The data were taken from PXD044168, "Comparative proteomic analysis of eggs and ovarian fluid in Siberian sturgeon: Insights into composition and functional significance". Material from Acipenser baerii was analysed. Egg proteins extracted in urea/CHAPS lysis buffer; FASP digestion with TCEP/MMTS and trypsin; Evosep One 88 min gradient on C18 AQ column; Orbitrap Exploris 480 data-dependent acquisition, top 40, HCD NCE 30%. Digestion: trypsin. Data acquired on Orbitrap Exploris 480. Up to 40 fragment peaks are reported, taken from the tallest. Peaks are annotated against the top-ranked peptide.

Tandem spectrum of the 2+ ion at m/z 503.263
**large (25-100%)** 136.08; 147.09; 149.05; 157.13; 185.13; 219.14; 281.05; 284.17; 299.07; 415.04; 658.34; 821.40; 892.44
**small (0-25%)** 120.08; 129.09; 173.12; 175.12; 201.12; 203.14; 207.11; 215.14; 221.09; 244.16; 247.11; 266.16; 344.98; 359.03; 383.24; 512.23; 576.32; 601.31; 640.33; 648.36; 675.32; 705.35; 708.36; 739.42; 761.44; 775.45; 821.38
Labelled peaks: 136.08 is imm. Y | 157.13 is a(2) | 185.13 is b(2) | 266.16 is y(2)-H2O | 284.17 is y(2) | 383.24 is y(3) | 601.31 is y(5) | 640.33 is y(6)-H2O | 658.34 is y(6) | 821.40 is y(7) | 892.44 is y(8)
First choice: LAYGSMVHK
How sure: confident, 99%
PTMs: none
Formula: C45H72N12O12S
Monoisotopic mass: 1004.5113 Da
Bonds covered: 6 of 8
Termini: one end was not made by the enzyme
Stretches of unproven order: S5-M6, H8-K9